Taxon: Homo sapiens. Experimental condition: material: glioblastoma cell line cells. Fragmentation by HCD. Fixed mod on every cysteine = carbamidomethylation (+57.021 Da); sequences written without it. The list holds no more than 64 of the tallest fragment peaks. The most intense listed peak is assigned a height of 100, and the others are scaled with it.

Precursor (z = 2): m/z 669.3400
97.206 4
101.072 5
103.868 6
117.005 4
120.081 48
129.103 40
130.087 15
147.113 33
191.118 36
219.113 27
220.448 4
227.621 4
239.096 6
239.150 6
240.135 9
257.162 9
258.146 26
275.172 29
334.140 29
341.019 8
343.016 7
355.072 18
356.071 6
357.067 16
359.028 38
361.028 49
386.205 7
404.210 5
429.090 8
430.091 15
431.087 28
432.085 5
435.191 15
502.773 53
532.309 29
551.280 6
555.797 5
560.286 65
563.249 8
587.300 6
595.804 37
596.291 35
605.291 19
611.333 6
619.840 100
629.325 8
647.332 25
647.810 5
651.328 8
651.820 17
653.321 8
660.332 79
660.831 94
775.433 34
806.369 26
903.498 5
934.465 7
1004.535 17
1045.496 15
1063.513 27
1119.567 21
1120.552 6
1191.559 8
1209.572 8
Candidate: FADTQKDKEQK, 0.99
PTMs: none
Formula: C57H92N16O21
Mass error: +2.4 ppm
Protein match: CUGBP Elav-like family member 1 (CELF1, Q92879)
Protein positions: 185-195
Neutral mass: 1336.665 Da
Residues the ladder does not order: none
Fragment annotation: 101.07 (imm Q); 120.08 (imm F); 129.10 (y1-H2O); 130.09 (y1-NH3); 147.11 (y1); 191.12 (a2); 219.11 (b2); 257.16 (y2-H2O); 258.15 (y2-NH3); 275.17 (y2); 334.14 (b3); 386.21 (y3-H2O); 404.21 (y3); 435.19 (b4); 502.77 (y8++); 532.31 (y4); 551.28 (y9-H2O++); 560.29 (y9++); 563.25 (b5); 595.80 (y10++); 596.29 (b10++); 629.33 (y5-H2O); 647.33 (y5); 660.33 (parent-H2O++); 660.83 (parent-NH3++); 775.43 (y6); 806.37 (b7); 903.50 (y7); 934.47 (b8); 1004.54 (y8); 1045.50 (b9-H2O); 1063.51 (b9); 1119.57 (y9); 1191.56 (b10)